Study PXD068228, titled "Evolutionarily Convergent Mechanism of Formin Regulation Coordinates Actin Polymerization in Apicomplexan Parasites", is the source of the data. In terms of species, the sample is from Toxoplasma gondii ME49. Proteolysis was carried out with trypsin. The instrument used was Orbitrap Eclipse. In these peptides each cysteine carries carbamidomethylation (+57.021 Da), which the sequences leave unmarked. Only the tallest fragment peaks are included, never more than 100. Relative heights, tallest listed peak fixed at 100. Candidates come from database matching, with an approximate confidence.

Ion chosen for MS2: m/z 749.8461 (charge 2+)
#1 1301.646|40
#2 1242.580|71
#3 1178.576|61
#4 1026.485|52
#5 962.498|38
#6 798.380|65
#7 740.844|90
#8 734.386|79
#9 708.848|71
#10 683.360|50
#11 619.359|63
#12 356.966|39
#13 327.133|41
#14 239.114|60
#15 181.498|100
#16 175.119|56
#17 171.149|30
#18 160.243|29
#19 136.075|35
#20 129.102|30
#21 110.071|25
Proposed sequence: QQSEEVDFLM(+15.99)TR
Match probability: 90%
PTMs: oxidation on M10
Elemental formula: C62H99N17O24S
Monoisotopic mass: 1497.6770 Da
Matched intensity: 59%
Precursor neutral mass: 1497.678 Da
Ion assignments:
175.119 → y1
239.114 → b2-H2O
327.133 → b3-NH3
619.359 → y5-CH4SO
683.360 → y5
734.386 → y6-CH4SO
740.844 → parent-H2O²⁺
798.380 → y6
962.498 → y8-CH4SO
1026.485 → y8
1242.580 → y10